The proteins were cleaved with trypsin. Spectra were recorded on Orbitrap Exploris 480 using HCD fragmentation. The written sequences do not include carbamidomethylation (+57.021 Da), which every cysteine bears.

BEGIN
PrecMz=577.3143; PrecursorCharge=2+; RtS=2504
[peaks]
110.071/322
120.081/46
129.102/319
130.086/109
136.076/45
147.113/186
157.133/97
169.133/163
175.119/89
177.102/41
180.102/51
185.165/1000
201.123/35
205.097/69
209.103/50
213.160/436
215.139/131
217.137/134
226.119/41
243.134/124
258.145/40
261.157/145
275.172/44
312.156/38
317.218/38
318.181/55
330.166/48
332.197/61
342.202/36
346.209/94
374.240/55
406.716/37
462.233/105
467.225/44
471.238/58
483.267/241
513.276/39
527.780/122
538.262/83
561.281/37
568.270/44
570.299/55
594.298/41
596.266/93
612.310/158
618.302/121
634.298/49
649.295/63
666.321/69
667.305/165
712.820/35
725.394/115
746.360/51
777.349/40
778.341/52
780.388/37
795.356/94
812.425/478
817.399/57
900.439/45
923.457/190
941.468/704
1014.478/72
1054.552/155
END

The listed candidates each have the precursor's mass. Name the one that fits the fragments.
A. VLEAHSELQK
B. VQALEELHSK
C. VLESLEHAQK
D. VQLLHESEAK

Candidate C. Matched b and y ions stand at 10 for A, 3 for B, 14 for C and 3 for D.

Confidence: confident
Annotation: 147.113 (y1), 275.172 (y2), 346.209 (y3), 483.267 (y4), 612.310 (y5), 725.394 (y6), 812.425 (y7), 406.716 (y7++), 941.468 (y8), 471.238 (y8++), 1054.552 (y9), 527.780 (y9++), 213.160 (b2), 342.202 (b3), 129.102 (y1-H2O), 130.086 (y1-NH3), 258.145 (y2-NH3), 594.298 (y5-H2O), 923.457 (y8-H2O), 462.233 (y8-H2O++), 185.165 (a2), 201.123 (int(SL)), 209.103 (int(HA)), 215.139 (int(LE-CO)), 243.134 (int(LE)), 312.156 (int(LES-H2O)), 330.166 (int(LES)), 467.225 (int(SLEH)), 110.071 (Imm-H)